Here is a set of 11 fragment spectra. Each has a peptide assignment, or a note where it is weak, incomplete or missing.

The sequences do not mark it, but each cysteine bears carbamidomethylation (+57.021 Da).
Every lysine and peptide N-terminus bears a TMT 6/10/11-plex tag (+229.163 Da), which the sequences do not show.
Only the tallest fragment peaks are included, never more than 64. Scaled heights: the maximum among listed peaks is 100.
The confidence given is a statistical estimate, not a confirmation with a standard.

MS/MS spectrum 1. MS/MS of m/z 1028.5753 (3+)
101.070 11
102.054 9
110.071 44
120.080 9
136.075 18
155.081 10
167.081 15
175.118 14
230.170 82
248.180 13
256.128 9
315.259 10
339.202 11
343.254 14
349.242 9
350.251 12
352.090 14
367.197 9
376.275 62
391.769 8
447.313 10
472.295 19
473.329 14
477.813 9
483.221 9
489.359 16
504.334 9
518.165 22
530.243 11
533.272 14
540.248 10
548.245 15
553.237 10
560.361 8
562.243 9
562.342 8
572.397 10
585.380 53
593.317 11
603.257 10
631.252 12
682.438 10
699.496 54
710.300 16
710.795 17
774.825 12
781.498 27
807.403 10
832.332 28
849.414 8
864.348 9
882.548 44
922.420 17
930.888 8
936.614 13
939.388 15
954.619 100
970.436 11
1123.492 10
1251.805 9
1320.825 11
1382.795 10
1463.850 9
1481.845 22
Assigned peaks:
imm. Q: 101.070
imm. E: 102.054
int PG: 155.081
tag ion: 230.170
int PGT: 256.128
a1: 315.259
b1: 343.254
y4^2: 350.251
int PSS[Phospho]: 352.090
y1: 376.275
y5-H2O^2: 391.769
b2: 472.295
y7^2: 477.813
y2: 489.359
b3: 585.380
b4: 682.438
y4: 699.496
b5: 781.498
b6: 882.548
y7-H2O: 936.614
y7: 954.619
b12: 1481.845
Best match: IEIPVTPTSQSVPSS[Phospho]PSIPGTPILK
Probability: 70%
Runners-up: IEIPVTPTSQSVPSSPS[Phospho]IPGTPILK - 10%; IEIPVTPTSQSVPS[Phospho]SPSIPGTPILK - 10%

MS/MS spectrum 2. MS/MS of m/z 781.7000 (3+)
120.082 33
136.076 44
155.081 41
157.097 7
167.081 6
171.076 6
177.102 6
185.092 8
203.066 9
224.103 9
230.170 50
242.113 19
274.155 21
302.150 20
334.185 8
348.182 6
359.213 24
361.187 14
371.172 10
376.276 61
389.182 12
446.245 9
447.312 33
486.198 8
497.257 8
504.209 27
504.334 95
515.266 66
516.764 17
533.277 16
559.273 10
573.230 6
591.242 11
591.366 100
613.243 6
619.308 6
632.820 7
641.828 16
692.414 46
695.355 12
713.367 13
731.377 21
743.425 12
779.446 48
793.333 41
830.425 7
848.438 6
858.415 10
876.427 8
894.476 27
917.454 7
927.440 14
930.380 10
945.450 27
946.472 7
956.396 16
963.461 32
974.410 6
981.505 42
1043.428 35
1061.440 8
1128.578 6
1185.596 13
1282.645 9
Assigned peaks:
imm. F: 120.082
imm. Y: 136.076
int PG: 155.081
int SP-CO: 157.097
int SP-H2O: 167.081
int SP: 185.092
int SD: 203.066
int SPG-H2O: 224.103
tag ion: 230.170
int SPG: 242.113
int PGF: 302.150
b1: 359.213
y1: 376.276
int SPGF: 389.182
b2: 446.245
y2: 447.312
int PGFSD: 504.209
y3: 504.334
b3-H3PO4: 515.266
int PGFSDS: 591.242
y4: 591.366
b3: 613.243
y11-H2O^2: 632.820
y11^2: 641.828
y5: 692.414
b5-H3PO4: 713.367
y6: 779.446
b5-H2O: 793.333
b6-H3PO4: 876.427
y7: 894.476
b6-H2O: 956.396
b7-H3PO4: 963.461
b6: 974.410
y8: 981.505
b7-H2O: 1043.428
b7: 1061.440
y9: 1128.578
y10: 1185.596
y11: 1282.645
Best match: ESS[Phospho]PTYSPGFSDSTSGAK
Probability: 95%
Modified residues: phosphorylation on S3 | Theoretical neutral mass: 2342.0721 Da

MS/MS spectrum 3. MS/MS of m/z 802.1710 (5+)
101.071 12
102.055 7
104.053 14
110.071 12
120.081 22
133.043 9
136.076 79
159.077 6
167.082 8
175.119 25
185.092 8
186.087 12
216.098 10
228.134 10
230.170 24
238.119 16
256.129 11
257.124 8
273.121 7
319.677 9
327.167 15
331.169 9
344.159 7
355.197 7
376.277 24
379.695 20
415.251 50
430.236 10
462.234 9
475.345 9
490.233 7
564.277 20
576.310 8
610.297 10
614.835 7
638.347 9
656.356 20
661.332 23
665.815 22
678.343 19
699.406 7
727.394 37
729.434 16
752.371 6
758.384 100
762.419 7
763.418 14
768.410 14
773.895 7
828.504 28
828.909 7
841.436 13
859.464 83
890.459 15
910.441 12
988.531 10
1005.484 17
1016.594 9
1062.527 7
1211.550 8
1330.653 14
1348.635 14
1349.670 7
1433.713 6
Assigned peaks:
imm. Q: 101.071
imm. E: 102.055
imm. M: 104.053
imm. Y: 136.076
int SA: 159.077
int PS-H2O: 167.082
y1: 175.119
int PS: 185.092
int GQ: 186.087
int SQ: 216.098
int GAV: 228.134
tag ion: 230.170
int PSA-H2O: 238.119
int PSA: 256.129
int QGA: 257.124
int SQG: 273.121
int PSAA: 327.167
y5^2: 331.169
int GTGQ: 344.159
y6^2: 379.695
b2: 415.251
int PSAAY: 490.233
y4: 564.277
b5-H2O: 638.347
b5: 656.356
y5: 661.332
b6: 727.394
y6: 758.384
b7: 890.459
b8: 1005.484
b12: 1348.635
Best match: GQPGSAYDGTGQPSAAYLSMSQGAVANANST[Phospho]PPPYER
Probability: 55%
Runners-up: GQPGSAYDGTGQPSAAYLSMSQGAVANANS[Phospho]TPPPYER - 15%; GQPGSAYDGTGQPS[Phospho]AAYLSMSQGAVANANSTPPPYER - 5%

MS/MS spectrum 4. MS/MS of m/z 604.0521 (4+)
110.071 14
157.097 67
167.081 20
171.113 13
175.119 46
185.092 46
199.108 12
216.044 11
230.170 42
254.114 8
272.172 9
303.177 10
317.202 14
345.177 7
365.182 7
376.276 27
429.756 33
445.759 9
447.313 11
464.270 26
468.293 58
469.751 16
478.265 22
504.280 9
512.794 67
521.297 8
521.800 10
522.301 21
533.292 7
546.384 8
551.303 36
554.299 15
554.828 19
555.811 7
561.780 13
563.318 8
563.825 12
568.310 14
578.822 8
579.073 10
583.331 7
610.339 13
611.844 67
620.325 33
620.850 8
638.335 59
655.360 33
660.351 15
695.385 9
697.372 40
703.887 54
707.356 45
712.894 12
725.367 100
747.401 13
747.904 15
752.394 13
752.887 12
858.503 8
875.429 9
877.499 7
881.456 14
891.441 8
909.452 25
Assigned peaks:
imm. H: 110.071
int SP-CO: 157.097
int SP-H2O: 167.081
int PT-CO: 171.113
y1: 175.119
int SP: 185.092
int PT: 199.108
tag ion: 230.170
b1: 317.202
y7^2: 429.756
b2: 464.270
y4: 468.293
y9-H3PO4^2: 512.794
b3-H2O: 533.292
b3: 551.303
y9^2: 561.780
y10-H3PO4^2: 563.318
y10-H3PO4^2 M+1: 563.825
a4: 610.339
y11-H3PO4^2: 611.844
b4-H2O: 620.325
b4: 638.335
y12-H3PO4^2: 655.360
a5: 697.372
y13-H3PO4^2: 703.887
b5-H2O: 707.356
b5: 725.367
y14-H3PO4^2: 747.401
y14-H3PO4^2 M+1: 747.904
y7: 858.503
a7: 881.456
b7-H2O: 891.441
b7: 909.452
Best match: SFSSSPSPSPTPS[Phospho]PHRPPVR
Probability: 95%
Modified residues: phosphorylation on S13 | Theoretical neutral mass: 2412.1790 Da

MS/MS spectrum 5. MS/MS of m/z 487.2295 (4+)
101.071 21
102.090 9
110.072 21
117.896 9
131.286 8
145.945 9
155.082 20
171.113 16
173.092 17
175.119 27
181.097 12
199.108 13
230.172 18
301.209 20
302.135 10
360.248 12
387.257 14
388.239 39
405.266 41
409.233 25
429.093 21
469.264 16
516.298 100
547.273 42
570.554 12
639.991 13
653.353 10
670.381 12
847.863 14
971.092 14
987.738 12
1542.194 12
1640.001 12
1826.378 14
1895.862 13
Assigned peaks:
imm. Q: 101.071
imm. H: 110.072
y1: 175.119
tag ion: 230.172
b1: 301.209
int TAE: 302.135
a2: 360.248
b2: 388.239
y3: 409.233
b3: 516.298
b5-NH3: 653.353
b5: 670.381
Best match: ASQPGPTAESQSS[Phospho]PHR
Probability: 70%
Runners-up: ASQPGPTAESQS[Phospho]SPHR - 10%; ASQPGPTAES[Phospho]QSSPHR - 10%

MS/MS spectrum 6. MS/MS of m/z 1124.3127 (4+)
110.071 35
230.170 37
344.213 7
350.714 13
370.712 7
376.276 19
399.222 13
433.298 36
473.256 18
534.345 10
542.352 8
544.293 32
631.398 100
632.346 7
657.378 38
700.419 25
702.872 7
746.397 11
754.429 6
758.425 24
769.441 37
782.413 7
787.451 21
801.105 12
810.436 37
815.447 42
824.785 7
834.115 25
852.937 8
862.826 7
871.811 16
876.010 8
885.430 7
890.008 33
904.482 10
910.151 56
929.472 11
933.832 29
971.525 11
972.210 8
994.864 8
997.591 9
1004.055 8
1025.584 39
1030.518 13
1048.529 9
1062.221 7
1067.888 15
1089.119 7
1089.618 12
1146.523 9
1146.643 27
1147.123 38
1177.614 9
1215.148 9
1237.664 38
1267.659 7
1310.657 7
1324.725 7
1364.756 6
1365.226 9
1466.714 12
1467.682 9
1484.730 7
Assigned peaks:
imm. H: 110.071
tag ion: 230.170
b1: 344.213
y5-H3PO4^2: 350.714
y1: 376.276
y2: 433.298
b2: 473.256
y3: 534.345
int SPK: 542.352
b3: 544.293
y4: 631.398
b4: 657.378
y5-H3PO4: 700.419
int PDSPK: 754.429
b5: 758.425
y6-H3PO4: 787.451
b19^3: 810.436
b6: 815.447
b20^3: 834.115
b21^3: 871.811
y6: 885.430
b13^2: 890.008
b22^3: 910.151
b23^3: 933.832
b24^3: 971.525
a8: 997.591
b15^2: 1004.055
b8: 1025.584
y8-H3PO4: 1048.529
b27^3: 1067.888
b19^2: 1215.148
b10: 1237.664
Best match: NEAITGPLPDSPKPMGIDHAIDALSSDFTCSS[Phospho]PTGK
Probability: 98%
Modified residues: phosphorylation on S32 | Theoretical neutral mass: 4493.2104 Da | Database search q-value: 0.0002

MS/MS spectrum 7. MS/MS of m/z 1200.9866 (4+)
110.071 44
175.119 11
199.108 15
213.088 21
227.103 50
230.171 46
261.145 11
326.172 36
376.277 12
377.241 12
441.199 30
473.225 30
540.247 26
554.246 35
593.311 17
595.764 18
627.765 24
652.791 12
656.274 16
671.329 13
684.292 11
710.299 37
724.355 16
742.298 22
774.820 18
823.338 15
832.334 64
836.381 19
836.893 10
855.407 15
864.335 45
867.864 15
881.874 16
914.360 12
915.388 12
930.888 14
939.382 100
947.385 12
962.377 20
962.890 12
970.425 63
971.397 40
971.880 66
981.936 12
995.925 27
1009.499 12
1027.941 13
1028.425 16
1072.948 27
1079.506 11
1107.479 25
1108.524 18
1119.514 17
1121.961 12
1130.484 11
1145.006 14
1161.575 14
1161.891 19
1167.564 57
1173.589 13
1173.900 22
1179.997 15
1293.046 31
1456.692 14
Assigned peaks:
imm. H: 110.071
tag ion: 230.171
y2: 261.145
int DLP: 326.172
b1: 377.241
int PEVD: 441.199
y4: 473.225
b7^2: 554.246
b3: 593.311
b8^2: 627.765
b9^2: 656.274
b4: 724.355
b11^2: 742.298
b5: 855.407
b13^2: 864.335
b15-H2O^2: 962.377
b6: 970.425
b7: 1107.479
Best match: FSEMMDHM[Oxidation]GGDEDVDLPEVDGADDDSQDS[Phospho]DDEKM[Oxidation]PDLE
Probability: 55%
Runners-up: FSEMMDHM[Oxidation]GGDEDVDLPEVDGADDDS[Phospho]QDSDDEKM[Oxidation]PDLE - 35%

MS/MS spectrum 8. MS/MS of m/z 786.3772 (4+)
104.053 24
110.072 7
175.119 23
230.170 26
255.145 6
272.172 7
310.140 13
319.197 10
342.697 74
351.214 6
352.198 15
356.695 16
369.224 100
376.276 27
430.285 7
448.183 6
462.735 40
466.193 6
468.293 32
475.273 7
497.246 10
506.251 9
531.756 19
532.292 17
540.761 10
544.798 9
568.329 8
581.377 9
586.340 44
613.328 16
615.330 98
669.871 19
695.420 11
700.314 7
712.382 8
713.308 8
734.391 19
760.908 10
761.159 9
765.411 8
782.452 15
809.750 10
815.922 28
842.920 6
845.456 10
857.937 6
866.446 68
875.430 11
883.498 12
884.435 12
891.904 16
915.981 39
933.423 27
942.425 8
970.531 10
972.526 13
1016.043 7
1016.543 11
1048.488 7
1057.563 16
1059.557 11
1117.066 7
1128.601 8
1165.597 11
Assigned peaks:
imm. M: 104.053
y1: 175.119
tag ion: 230.170
y2-NH3: 255.145
y2: 272.172
y3-H2O: 351.214
y3-NH3: 352.198
y3: 369.224
b2: 430.285
y4: 468.293
y5: 581.377
b4-H3PO4: 586.340
y6: 695.420
b10^2: 700.314
y7: 782.452
b15-H3PO4^2: 842.920
y8: 883.498
b15^2: 891.904
b16-H2O^2: 933.423
b16^2: 942.425
y9: 970.531
b8-H3PO4: 1048.488
y10: 1057.563
y11: 1128.601
Best match: TVSS[Phospho]PPTS[Phospho]PRPGSAATMASSTSNIVPPR
Probability: 70%
Runners-up: TVS[Phospho]SPPTS[Phospho]PRPGSAATMASSTSNIVPPR - 15%; TVSS[Phospho]PPT[Phospho]SPRPGSAATMASSTSNIVPPR - 10%

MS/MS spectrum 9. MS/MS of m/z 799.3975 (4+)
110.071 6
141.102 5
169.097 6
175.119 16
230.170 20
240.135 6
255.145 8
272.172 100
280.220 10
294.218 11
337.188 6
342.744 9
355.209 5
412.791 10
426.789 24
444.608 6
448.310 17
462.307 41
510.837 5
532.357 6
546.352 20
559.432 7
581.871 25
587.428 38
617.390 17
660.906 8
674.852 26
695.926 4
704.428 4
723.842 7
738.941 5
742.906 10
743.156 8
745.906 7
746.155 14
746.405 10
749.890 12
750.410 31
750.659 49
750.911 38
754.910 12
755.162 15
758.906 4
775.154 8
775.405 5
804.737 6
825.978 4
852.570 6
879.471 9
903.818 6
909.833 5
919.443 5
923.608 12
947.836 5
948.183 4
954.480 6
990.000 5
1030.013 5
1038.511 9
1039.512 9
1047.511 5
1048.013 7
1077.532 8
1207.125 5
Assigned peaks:
int PA-CO: 141.102
int PA: 169.097
y1: 175.119
tag ion: 230.170
int PAA: 240.135
y2-NH3: 255.145
y2: 272.172
b1^2: 294.218
int PPAA: 337.188
b2^2: 342.744
y3-H3PO4: 355.209
b4^2: 426.789
b5^2: 462.307
b6^2: 510.837
b7^2: 546.352
a1: 559.432
b8^2: 581.871
b1: 587.428
b9^2: 617.390
b10^2: 660.906
y12-H3PO4^2: 674.852
b11^2: 704.428
y12^2: 723.842
b4: 852.570
y8-H3PO4: 879.471
b5: 923.608
Best match: KPPAAPAAASSSSS[Phospho]PSERPAEQVT[Phospho]PR
Probability: 75%
Runners-up: KPPAAPAAASSS[Phospho]SSPSERPAEQVT[Phospho]PR - 10%; KPPAAPAAASSSS[Phospho]SPSERPAEQVT[Phospho]PR - 5%

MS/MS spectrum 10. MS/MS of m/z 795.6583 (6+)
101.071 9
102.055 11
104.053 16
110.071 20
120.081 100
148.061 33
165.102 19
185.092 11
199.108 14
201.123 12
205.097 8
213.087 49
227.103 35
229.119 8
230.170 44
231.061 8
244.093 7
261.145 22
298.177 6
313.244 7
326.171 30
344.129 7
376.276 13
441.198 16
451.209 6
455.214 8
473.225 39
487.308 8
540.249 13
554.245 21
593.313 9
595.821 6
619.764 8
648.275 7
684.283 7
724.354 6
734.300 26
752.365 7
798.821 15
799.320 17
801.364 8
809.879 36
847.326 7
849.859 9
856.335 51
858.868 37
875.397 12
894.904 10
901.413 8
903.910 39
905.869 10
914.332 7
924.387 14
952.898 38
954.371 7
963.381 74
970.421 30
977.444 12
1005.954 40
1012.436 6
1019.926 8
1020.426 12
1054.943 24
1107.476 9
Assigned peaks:
imm. Q: 101.071
imm. E: 102.055
imm. M: 104.053
imm. H: 110.071
imm. F: 120.081
y1: 148.061
int PD-CO: 185.092
int PE-CO: 199.108
int DL-CO: 201.123
int PD: 213.087
int PE: 227.103
int DL: 229.119
tag ion: 230.170
int DD: 231.061
int QD: 244.093
y2: 261.145
int DLP: 326.171
int MPD: 344.129
int PEVD: 441.198
y4-H2O: 455.214
y4: 473.225
int EK: 487.308
b7^2: 554.245
b3: 593.313
b8^2: 619.764
b9^2: 648.275
b4: 724.354
b11^2: 734.300
b12^2: 798.821
b12^2 M+1: 799.320
b13-H2O^2: 847.326
b13^2: 856.335
b14^2: 905.869
b15-H2O^2: 954.371
b15^2: 963.381
b6: 970.421
b16^2: 1019.926
b16^2 M+1: 1020.426
b7: 1107.476
Best match: FSEMMDHMGGDEDVDLPEVDGADDDSQDS[Phospho]DDEKMPDLE
Probability: 55%
Runners-up: FSEMMDHMGGDEDVDLPEVDGADDDS[Phospho]QDSDDEKMPDLE - 35%

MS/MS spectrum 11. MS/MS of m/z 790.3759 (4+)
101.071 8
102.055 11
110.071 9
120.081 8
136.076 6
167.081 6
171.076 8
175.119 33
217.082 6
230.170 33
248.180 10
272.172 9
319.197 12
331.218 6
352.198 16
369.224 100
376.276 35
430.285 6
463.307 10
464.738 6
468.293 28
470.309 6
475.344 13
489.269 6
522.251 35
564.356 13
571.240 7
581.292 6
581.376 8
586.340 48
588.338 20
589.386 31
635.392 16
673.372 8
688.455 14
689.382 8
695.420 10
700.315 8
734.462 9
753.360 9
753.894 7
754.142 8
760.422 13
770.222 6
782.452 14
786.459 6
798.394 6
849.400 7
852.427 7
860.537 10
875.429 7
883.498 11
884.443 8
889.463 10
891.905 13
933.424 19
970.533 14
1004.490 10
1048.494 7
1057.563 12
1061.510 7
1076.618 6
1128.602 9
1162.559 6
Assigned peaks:
y1: 175.119
tag ion: 230.170
y2: 272.172
b1: 331.218
y3-NH3: 352.198
y3: 369.224
b2: 430.285
y4: 468.293
y5-NH3: 564.356
y5: 581.376
b4-H3PO4: 586.340
y6: 695.420
b10^2: 700.315
y7: 782.452
y8: 883.498
b15^2: 891.905
b16-H2O^2: 933.424
y9: 970.533
b8-H3PO4: 1048.494
y10: 1057.563
y11: 1128.602
Best match: TVSS[Phospho]PPTS[Phospho]PRPGSAATM[Oxidation]ASSTSNIVPPR
Probability: 65%
Runners-up: TVS[Phospho]SPPTS[Phospho]PRPGSAATM[Oxidation]ASSTSNIVPPR - 15%; TVSS[Phospho]PPT[Phospho]SPRPGSAATM[Oxidation]ASSTSNIVPPR - 10%

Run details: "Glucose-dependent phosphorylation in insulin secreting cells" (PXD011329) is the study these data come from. Sample from Rattus norvegicus. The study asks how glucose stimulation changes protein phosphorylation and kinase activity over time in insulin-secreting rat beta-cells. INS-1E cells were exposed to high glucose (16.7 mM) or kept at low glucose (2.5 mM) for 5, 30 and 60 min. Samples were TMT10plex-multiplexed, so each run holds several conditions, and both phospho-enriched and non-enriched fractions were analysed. Proteins were subjected to digestion with trypsin. The peptides were measured on LTQ Orbitrap Elite.